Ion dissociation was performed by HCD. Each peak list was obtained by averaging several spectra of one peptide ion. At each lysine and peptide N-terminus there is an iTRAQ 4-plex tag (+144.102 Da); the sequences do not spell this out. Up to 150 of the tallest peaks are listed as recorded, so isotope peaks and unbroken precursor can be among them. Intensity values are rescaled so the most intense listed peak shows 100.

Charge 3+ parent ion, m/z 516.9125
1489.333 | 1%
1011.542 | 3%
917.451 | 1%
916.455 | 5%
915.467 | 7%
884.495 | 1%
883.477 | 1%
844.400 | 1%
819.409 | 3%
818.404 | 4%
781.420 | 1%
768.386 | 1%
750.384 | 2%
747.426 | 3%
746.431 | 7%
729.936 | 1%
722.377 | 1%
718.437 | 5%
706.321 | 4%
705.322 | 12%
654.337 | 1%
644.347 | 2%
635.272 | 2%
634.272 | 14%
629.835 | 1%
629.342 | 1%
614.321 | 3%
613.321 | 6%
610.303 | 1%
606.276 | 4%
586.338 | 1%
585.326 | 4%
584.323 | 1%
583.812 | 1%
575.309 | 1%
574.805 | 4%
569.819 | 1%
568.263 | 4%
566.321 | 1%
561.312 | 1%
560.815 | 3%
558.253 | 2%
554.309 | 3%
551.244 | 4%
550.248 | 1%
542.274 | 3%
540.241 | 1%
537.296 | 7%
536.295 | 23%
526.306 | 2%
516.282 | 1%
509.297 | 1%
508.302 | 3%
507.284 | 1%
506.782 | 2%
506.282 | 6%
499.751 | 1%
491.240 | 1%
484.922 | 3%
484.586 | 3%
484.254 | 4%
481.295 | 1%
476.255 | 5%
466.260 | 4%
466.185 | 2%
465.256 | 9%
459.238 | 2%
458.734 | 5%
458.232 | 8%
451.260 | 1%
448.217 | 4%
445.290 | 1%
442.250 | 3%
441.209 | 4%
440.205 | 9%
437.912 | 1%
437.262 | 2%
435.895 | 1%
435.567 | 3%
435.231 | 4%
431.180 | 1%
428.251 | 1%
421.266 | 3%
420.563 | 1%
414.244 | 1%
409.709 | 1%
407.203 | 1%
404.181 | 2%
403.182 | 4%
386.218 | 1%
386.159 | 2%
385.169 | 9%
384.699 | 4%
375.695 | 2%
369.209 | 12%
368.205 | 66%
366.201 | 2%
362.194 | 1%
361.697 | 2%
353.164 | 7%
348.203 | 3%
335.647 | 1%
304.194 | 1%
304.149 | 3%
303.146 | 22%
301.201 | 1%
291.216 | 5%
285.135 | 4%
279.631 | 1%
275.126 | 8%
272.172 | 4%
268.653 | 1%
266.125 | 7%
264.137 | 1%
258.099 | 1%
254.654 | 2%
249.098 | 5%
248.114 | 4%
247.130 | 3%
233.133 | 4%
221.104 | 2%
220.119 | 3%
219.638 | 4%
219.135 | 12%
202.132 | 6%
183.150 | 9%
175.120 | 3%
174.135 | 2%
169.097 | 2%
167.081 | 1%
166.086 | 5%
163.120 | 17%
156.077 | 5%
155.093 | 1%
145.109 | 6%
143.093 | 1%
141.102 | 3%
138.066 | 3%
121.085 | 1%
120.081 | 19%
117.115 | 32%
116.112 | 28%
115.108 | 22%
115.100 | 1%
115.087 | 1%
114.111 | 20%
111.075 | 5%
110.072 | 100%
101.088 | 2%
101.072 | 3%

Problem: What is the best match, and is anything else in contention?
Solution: GPS[Phospho]PAPLHQHHF - 99%

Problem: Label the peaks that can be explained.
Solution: 101.07 imm. Q, 110.07 imm. H, 111.08 imm. H isotope, 114.11 reporter ion, 115.11 reporter ion, 116.11 reporter ion, 117.12 reporter ion, 120.08 imm. F, 121.09 imm. F isotope, 141.10 internal-PA-CO, 145.11 whole tag, 166.09 y1, 169.10 internal-PA, 174.14 a1, 202.13 b1, 247.13 internal-HH-CO, 266.13 internal-HQ, 275.13 internal-HH, 285.14 y2-H2O, 303.15 y2, 304.15 y2 isotope, 348.20 internal-PLH, 353.16 y5 2+, 368.21 b3-H3PO4, 369.21 b3-H3PO4 isotope, 403.18 internal-HQH, 404.18 internal-HQH isotope, 409.71 y6 2+, 440.21 y3, 441.21 y3 isotope, 442.25 b8-H3PO4 2+, 458.23 y7 2+, 458.73 y7 2+ isotope, 459.24 y7 2+ 2nd isotope, 465.26 b4-H3PO4, 466.19 b3, 466.26 b4-H3PO4 isotope, 476.26 internal-PLHQ, 484.25 precursor-H3PO4 3+, 484.59 precursor-H3PO4 3+ isotope, 484.92 precursor-H3PO4 3+ 2nd isotope, 491.24 b8 2+, 506.28 b9-H3PO4 2+, 506.78 b9-H3PO4 2+ isotope, 507.28 b9-H3PO4 2+ 2nd isotope, 536.30 b5-H3PO4, 537.30 b5-H3PO4 isotope, 540.24 internal-HQHH, 542.27 y9 2+, 550.25 y4-H2O, 551.24 y4-NH3, 568.26 y4, 574.81 b10-H3PO4 2+, 575.31 b10-H3PO4 2+ isotope, 606.28 a5, 613.32 internal-PLHQH, 614.32 internal-PLHQH isotope, 634.27 b5, 635.27 b5 isotope, 644.35 internal-PAPLHQ, 705.32 y5, 706.32 y5 isotope, 746.43 b7-H3PO4, 747.43 b7-H3PO4 isotope, 750.38 internal-PLHQHH, 818.40 y6, 819.41 y6 isotope, 844.40 b7, 883.48 b8-H3PO4, 884.50 b8-H3PO4 isotope, 915.47 y7, 916.46 y7 isotope, 917.45 y7 2nd isotope, 1011.54 b9-H3PO4

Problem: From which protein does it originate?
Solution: LIM domain-containing protein 1 (Limd1, Q9QXD8), residues 657 to 668.

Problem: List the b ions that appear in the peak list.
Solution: b1, b3, b5, b7 and b8.